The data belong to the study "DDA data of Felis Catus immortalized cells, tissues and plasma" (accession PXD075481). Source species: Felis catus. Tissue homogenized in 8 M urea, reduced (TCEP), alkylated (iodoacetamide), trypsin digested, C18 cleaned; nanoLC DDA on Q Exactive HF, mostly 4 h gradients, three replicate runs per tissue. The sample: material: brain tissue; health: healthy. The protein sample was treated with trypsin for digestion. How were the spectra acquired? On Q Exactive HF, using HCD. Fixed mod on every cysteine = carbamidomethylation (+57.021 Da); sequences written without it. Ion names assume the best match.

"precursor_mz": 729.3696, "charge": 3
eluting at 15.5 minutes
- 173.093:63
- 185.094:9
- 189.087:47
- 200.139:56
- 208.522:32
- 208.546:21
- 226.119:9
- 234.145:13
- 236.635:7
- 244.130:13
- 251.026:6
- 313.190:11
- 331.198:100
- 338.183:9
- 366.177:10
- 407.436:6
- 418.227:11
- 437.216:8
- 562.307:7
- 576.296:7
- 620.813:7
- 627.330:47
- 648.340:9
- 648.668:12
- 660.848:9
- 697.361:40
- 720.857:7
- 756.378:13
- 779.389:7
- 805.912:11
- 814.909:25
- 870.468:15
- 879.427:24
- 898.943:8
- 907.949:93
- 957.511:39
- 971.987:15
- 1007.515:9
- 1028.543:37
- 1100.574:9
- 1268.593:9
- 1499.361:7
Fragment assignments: 234.145 y2 +SK | 331.198 y3 +P | 418.227 y4 +S | 576.296 y6 +AS | 338.183 y7++ +V | 1100.574 y12 | 779.389 y16++ | 814.909 y17++ +A | 879.427 y18++ +E | 907.949 y19++ +G | 971.987 y20++ +K | 1007.515 y21++ +A | 173.093 b2 +TA | 244.130 b3 +A | 620.813 b13++ | 720.857 b15++ +EA | 756.378 b16++ +A | 805.912 b17++ +V | 313.190 y3-H2O | 898.943 y19-H2O++ | 226.119 b3-H2O | 185.094 int. SP | 200.139 int. AK
Best candidate: TAAKGEATAERPGEAAVASSPSK 99%
PTMs: none
Formula: C90H152N28O35
Theoretical neutral mass: 2185.0975 Da
Error: -4.8 ppm
Explained intensity: 59%
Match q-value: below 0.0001
Neutral mass: 2185.087 Da
Residues the ladder does not order: T1-A2, T8-R11, P12-G13, E14-A15, A18-S19, S22-K23